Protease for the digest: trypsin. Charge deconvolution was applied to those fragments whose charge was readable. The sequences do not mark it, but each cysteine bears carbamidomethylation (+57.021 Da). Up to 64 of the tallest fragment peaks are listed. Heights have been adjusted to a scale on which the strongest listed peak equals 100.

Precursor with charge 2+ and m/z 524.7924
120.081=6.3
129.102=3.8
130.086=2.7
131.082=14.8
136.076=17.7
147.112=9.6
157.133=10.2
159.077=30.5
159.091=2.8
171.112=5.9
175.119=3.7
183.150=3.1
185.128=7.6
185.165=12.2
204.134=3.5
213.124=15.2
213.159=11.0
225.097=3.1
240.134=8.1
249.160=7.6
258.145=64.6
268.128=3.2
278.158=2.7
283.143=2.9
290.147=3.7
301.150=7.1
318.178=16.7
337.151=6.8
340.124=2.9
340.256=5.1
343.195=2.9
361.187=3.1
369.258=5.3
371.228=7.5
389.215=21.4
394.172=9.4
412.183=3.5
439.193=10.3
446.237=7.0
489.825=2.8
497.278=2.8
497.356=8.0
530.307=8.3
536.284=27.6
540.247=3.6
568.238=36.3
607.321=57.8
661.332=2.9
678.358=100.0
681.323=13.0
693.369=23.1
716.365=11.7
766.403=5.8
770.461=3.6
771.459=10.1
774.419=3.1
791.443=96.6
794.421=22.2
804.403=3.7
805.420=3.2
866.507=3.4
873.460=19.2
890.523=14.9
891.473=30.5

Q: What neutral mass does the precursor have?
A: 1047.570 Da, calculated as (m/z − 1.00728) × 2.

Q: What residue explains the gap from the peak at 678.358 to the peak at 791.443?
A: A residue mass of 113.084, that of leucine or isoleucine (L/I), matches the observed gap of 113.085.

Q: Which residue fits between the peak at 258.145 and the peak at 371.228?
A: The interval measures 113.083 and matches leucine or isoleucine (L/I), residue mass 113.084.

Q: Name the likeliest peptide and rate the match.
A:
1. SAVLAAFANGK | very high

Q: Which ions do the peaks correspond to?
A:
120.081 imm(F)
129.102 y1-H2O
130.086 y1-NH3
131.082 a2
147.112 y1
157.133 int(LA-CO)
159.077 b2
171.112 int(AV)
185.128 int(LA)
185.165 int(VL-CO)
204.134 y2
213.159 int(VL)
240.134 b3-H2O
258.145 b3
301.150 y3-NH3
318.178 y3
361.187 int(AAFA)
371.228 b4
389.215 y4
536.284 y5
607.321 y6
661.332 y7-NH3
678.358 y7
774.419 y8-NH3
791.443 y8